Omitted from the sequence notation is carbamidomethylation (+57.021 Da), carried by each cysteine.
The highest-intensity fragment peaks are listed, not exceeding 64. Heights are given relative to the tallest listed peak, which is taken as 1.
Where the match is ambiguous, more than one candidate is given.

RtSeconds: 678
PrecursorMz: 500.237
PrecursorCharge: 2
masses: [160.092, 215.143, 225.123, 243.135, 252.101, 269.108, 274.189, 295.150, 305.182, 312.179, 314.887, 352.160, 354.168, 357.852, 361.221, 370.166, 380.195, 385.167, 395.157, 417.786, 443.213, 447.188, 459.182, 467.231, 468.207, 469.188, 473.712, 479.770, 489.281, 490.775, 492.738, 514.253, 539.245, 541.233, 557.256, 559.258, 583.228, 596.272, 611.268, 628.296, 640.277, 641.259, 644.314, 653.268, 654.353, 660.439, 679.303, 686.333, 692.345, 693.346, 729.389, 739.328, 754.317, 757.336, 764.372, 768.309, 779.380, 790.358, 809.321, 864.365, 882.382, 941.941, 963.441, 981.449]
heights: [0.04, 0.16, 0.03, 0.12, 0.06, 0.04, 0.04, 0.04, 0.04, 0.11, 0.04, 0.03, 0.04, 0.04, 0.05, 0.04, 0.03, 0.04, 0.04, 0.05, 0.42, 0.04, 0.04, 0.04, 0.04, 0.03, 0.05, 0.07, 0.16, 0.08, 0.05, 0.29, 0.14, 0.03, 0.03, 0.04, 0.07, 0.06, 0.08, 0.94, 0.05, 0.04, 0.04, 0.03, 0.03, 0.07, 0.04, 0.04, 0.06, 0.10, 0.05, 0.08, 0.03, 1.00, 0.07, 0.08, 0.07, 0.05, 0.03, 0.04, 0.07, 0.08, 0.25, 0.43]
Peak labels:
312.18 → y2
443.21 → y3
514.25 → y4
628.30 → y5
757.34 → y6
243.14 → b2
557.26 → b5
295.15 → y2-NH3
611.27 → y5-NH3
739.33 → y6-H2O
370.17 → y6-H2O²⁺
225.12 → b2-H2O
354.17 → b3-H2O
468.21 → b4-H2O
469.19 → b4-NH3
539.25 → b5-H2O
215.14 → a2
269.11 → int MH
Assignment: ELENAMHR, high, 99%
Modifications: none; Chemical formula: C40H66N14O14S; Calculated mass: 998.4604 Da; Matched intensity: 55%; Bond coverage: 5 of 7; Observed mass: 998.459 Da; Stretches of unproven order: E1-L2, H7-R8

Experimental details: Taxonomy: Caulobacter vibrioides NA1000. Sample details: strain: NA1000; medium: PYE. Digestion was done with trypsin. Instrument of acquisition: timsTOF Pro.